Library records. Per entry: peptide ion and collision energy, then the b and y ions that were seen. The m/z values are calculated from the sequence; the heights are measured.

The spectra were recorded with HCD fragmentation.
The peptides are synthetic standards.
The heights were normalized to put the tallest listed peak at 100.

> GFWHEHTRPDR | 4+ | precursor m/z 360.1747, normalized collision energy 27
617.297 (1) "y9^2",
524.258 (50) "y8^2",
460.890 (7) "y10^3",
455.728 (43) "y7^2",
411.867 (100) "y9^3",
391.207 (12) "y6^2",
387.199 (4) "y3",
349.841 (55) "y8^3",
322.677 (6) "y5^2",
304.155 (1) "y7^3",
272.154 (1) "y4^2",
205.097 (4) "b2",
175.119 (11) "y1"

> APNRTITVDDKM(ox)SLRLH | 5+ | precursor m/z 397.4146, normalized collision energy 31
900.508 (3) "y7",
772.413 (7) "y6",
754.421 (4) "b7",
665.843 (5) "y11^2",
653.373 (2) "b6",
625.378 (22) "y5",
615.319 (7) "y10^2",
606.323 (3) "b11^2",
605.656 (4) "y15^3",
565.785 (16) "y9^2",
540.289 (2) "b5",
538.346 (7) "y4",
508.271 (11) "y8^2",
450.758 (12) "y7^2",
410.548 (2) "y10^3",
386.710 (7) "y6^2",
377.526 (1) "y9^3",
339.183 (29) "y8^3",
313.193 (9) "y5^2",
300.841 (5) "y7^3",
269.677 (2) "y4^2",
269.161 (9) "y2",
258.143 (1) "y6^3",
169.097 (6) "b2",
156.077 (100) "y1"

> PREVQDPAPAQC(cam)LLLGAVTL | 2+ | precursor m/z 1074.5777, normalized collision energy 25
1816.937 (1) "b17",
1688.879 (3) "b15",
1538.825 (1) "y15",
1462.711 (3) "b13",
1423.798 (13) "y14",
1255.708 (7) "y12",
1189.596 (4) "b11",
1087.618 (1) "y10",
1061.537 (3) "b10",
1009.030 (40) "b19^2",
958.507 (100) "b18^2",
908.972 (77) "b17^2",
893.448 (21) "b8",
873.454 (19) "b16^2",
844.943 (37) "b15^2",
822.410 (1) "b7",
799.529 (1) "y8",
788.401 (19) "b14^2",
731.859 (6) "b13^2",
725.358 (44) "b6",
686.445 (3) "y7",
675.317 (1) "b12^2",
610.331 (6) "b5",
573.361 (7) "y6",
482.272 (2) "b4",
460.277 (3) "y5",
383.204 (1) "b3",
332.218 (2) "y3",
254.161 (1) "b2",
233.150 (5) "y2"

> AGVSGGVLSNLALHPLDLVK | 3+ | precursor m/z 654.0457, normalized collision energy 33
1432.852 (11) "y13",
1319.768 (37) "y12",
1232.736 (17) "y11",
1118.693 (19) "y10",
1005.609 (55) "y9",
934.572 (37) "y8",
867.001 (85) "y17^2",
857.978 (9) "b18^2",
823.485 (53) "y16^2",
821.488 (60) "y7",
794.975 (26) "y15^2",
766.464 (14) "y14^2",
728.394 (10) "b9",
716.930 (76) "y13^2",
684.429 (100) "y6",
660.388 (54) "y12^2",
641.362 (6) "b8",
616.872 (12) "y11^2",
587.376 (4) "y5",
559.850 (4) "y10^2",
528.278 (8) "b7",
503.308 (3) "y9^2",
474.292 (9) "y4",
467.790 (2) "y8^2",
429.209 (9) "b6",
411.248 (7) "y7^2",
372.188 (6) "b5",
359.265 (22) "y3",
315.166 (45) "b4",
246.181 (15) "y2",
228.134 (49) "b3",
147.113 (30) "y1",
129.066 (13) "b2"

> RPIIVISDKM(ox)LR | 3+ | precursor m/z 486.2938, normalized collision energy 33
1090.629 (1) "y9",
1022.636 (1) "b9",
977.545 (2) "y8",
894.541 (9) "b8",
878.476 (12) "y7",
779.514 (3) "b7",
765.392 (43) "y6",
692.482 (15) "b6",
678.360 (14) "y5",
650.886 (3) "y11^2",
579.398 (100) "b5",
563.333 (14) "y4",
545.818 (2) "y9^2",
489.276 (2) "y8^2",
480.329 (82) "b4",
439.742 (9) "y7^2",
435.238 (11) "y3",
390.261 (1) "b7^2",
383.200 (17) "y6^2",
367.245 (28) "b3",
339.684 (6) "y5^2",
290.202 (5) "b5^2",
288.203 (7) "y2",
282.170 (9) "y4^2",
254.161 (3) "b2",
240.668 (2) "b4^2",
175.119 (27) "y1"

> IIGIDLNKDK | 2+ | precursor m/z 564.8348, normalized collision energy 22
1015.578 (4) "y9",
982.557 (7) "b9",
902.494 (100) "y8",
867.530 (1) "b8",
845.473 (3) "y7",
732.389 (21) "y6",
617.362 (9) "y5",
512.308 (6) "b5",
508.293 (34) "y9^2",
504.278 (3) "y4",
451.751 (47) "y8^2",
423.240 (2) "y7^2",
397.281 (5) "b4",
390.235 (2) "y3",
284.197 (13) "b3",
262.140 (3) "y2",
227.175 (50) "b2",
147.113 (5) "y1"